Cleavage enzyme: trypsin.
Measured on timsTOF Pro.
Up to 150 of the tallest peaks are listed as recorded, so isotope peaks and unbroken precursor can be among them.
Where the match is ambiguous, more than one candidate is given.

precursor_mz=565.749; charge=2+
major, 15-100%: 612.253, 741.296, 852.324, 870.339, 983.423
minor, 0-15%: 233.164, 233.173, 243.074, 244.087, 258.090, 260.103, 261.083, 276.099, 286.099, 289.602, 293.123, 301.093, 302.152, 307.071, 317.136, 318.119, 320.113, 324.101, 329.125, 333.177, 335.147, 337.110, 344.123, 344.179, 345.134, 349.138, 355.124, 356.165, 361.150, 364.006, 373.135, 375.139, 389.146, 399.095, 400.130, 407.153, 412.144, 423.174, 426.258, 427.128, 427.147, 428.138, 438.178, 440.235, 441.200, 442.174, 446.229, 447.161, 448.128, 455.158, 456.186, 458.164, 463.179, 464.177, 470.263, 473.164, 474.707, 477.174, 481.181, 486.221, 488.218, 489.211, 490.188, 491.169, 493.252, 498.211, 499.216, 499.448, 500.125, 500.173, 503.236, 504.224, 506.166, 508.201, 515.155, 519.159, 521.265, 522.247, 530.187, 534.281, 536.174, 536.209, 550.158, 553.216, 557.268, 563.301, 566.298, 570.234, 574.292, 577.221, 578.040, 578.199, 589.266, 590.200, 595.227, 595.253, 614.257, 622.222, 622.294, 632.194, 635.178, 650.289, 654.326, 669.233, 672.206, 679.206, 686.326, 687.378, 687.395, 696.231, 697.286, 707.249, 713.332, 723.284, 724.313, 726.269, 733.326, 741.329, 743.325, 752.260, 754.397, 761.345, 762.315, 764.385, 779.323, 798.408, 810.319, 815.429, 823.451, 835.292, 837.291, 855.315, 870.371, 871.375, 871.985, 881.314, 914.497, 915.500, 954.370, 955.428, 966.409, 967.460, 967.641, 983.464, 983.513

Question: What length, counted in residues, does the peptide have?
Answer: Peptide length = 8 residues.

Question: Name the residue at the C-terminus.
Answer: Arginine (R).

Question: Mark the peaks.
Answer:
335.147: y2
498.211: y3
612.253: y4
741.296: y5
870.339: y6
983.423: y7
317.136: y2-H2O
318.119: y2-NH3
481.181: y3-NH3
595.227: y4-NH3
723.284: y5-H2O
852.324: y6-H2O
779.323: b6-NH3
233.164: a2
324.101: int(YC(cam))
355.124: int(EEN-H2O)
373.135: int(EEN)
389.146: int(ENY-H2O)
407.153: int(ENY)
486.221: int(LEEN)
499.216: y3 isotope

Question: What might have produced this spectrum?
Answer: FLEENYC(cam)R (confident, 99%)

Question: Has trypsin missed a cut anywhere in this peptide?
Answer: There are none.

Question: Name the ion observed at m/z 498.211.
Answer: m/z 498.211 is labelled y3, which refers to the last 3 residues (YCR), charge 1+.

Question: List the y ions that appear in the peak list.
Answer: y2, y3, y4, y5, y6 and y7.